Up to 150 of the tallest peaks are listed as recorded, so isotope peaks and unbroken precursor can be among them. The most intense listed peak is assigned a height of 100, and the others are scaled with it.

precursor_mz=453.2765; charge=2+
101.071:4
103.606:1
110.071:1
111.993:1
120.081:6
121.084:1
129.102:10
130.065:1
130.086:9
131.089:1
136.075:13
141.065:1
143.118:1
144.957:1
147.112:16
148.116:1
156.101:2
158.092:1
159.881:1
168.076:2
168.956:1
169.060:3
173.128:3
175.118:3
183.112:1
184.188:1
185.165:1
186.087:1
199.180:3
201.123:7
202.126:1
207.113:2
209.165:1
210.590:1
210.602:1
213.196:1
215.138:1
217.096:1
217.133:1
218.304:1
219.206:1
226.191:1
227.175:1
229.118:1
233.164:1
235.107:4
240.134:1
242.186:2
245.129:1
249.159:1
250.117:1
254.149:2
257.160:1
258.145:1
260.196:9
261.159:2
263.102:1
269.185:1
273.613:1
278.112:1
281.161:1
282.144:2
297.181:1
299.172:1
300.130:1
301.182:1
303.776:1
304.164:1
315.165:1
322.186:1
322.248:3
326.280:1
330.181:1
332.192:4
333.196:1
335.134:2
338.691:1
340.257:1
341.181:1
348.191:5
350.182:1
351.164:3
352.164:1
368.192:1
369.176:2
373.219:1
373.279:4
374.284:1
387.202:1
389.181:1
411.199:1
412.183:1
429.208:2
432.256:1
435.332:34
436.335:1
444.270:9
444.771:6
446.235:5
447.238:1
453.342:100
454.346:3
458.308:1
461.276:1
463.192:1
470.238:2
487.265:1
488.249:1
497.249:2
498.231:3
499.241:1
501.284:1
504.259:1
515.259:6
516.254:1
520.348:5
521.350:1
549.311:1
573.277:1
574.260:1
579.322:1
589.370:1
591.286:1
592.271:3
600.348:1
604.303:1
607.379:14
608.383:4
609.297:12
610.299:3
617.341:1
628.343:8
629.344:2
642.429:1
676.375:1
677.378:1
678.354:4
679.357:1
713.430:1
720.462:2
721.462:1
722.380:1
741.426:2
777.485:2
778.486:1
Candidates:
* QGLSFLLK: 0.99
Elemental formula: C43H72N10O11
Precursor mass error: +0.3 ppm
Intensity explained: 34%
Bond coverage: 7 of 7
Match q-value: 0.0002
Source protein: Extended synaptotagmin-2-like (LOC116300826, A0A6P8IFY4)
Precursor neutral mass: 904.538 Da
Order not fixed by the main ion series: none
Assignments:
a1 101.071
immonium F 120.081
immonium F isotope 121.084
y1-H2O 129.102
y1-NH3 130.086
y1-NH3 isotope 131.089
y1 147.112
y1 isotope 148.116
a2 158.092
b2-H2O 168.076
b2-NH3 169.060
b2 186.087
internal GLS-H2O 240.134
y2-H2O 242.186
internal GLS 258.145
y2 260.196
b3-H2O 281.161
b3-NH3 282.144
b3 299.172
internal LSF-H2O 330.181
internal LSF 348.191
b4-H2O 368.192
b4-NH3 369.176
y3 373.279
y3 isotope 374.284
prec-H2O 2+ 444.270
prec-H2O 2+ isotope 444.771
internal LSFL 461.276
b5-H2O 515.259
y4 520.348
y4 isotope 521.350
y5-H2O 589.370
y5 607.379
y5 isotope 608.383
b6-H2O 628.343
b6-H2O isotope 629.344
y6 720.462
y6 isotope 721.462
b7-H2O 741.426
y7 777.485
y7 isotope 778.486

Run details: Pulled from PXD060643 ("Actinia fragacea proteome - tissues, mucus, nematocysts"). This one is from Actinia fragacea. Experimental condition: material: nematocysts; extract: SDT buffer protein extract, trypsin digest. Enzyme: trypsin. Data acquired on Q Exactive HF.